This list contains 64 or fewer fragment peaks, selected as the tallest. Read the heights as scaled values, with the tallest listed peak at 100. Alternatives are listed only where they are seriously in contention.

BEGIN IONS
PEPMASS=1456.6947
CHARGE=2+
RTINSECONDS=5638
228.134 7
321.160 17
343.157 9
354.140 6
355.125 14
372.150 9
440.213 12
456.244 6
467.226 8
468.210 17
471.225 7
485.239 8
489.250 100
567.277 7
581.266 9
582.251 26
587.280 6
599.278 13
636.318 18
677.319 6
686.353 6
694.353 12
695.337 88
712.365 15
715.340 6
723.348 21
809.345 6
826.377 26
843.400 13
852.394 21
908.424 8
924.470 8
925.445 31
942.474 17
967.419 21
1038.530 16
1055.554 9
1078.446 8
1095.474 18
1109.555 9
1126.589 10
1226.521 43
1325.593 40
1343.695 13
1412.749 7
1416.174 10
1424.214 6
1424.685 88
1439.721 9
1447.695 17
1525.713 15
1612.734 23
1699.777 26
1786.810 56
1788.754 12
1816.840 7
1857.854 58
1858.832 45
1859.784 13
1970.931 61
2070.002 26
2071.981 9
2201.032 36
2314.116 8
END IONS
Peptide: QQDLNIMVLASSSTVVMQDESFPAC(pam)K, probability 75%
Neutral mass: 2911.375 Da
Identified fragments:
- 321.160: y(2) +C(pam)K
- 489.250: y(4) +PA
- 636.318: y(5) +F
- 723.348: y(6) +S
- 852.394: y(7) +E
- 967.419: y(8) +D
- 1095.474: y(9) +Q
- 1226.521: y(10) +M
- 1325.593: y(11) +V
- 1525.713: y(13) +TV
- 1612.734: y(14) +S
- 1699.777: y(15) +S
- 1786.810: y(16) +S
- 1857.854: y(17) +A
- 1970.931: y(18) +L
- 2070.002: y(19) +V
- 2201.032: y(20) +M
- 2314.116: y(21) +I
- 372.150: b(3) +QQD
- 485.239: b(4) +L
- 599.278: b(5) +N
- 712.365: b(6) +I
- 843.400: b(7) +M
- 942.474: b(8) +V
- 1055.554: b(9) +L
- 1126.589: b(10) +A
- 1078.446: y(9)-NH3
- 354.140: b(3)-H2O
- 355.125: b(3)-NH3
- 467.226: b(4)-H2O
- 468.210: b(4)-NH3
- 581.266: b(5)-H2O
- 582.251: b(5)-NH3
- 694.353: b(6)-H2O
- 695.337: b(6)-NH3
- 826.377: b(7)-NH3
- 924.470: b(8)-H2O
- 925.445: b(8)-NH3
- 1038.530: b(9)-NH3
- 1109.555: b(10)-NH3
- 1447.695: precursor-H2O++
- 228.134: int LN
- 456.244: int DLNI

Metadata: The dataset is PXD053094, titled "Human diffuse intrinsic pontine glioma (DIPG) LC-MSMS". organism=Homo sapiens. Recorded for this sample: material: anti-Flag immunoprecipitate from whole-cell lysate; extract: Flag affinity pull-down, SDS-PAGE gel bands. The sample was digested using trypsin. Fragmentation: HCD; instrument: Q Exactive HF.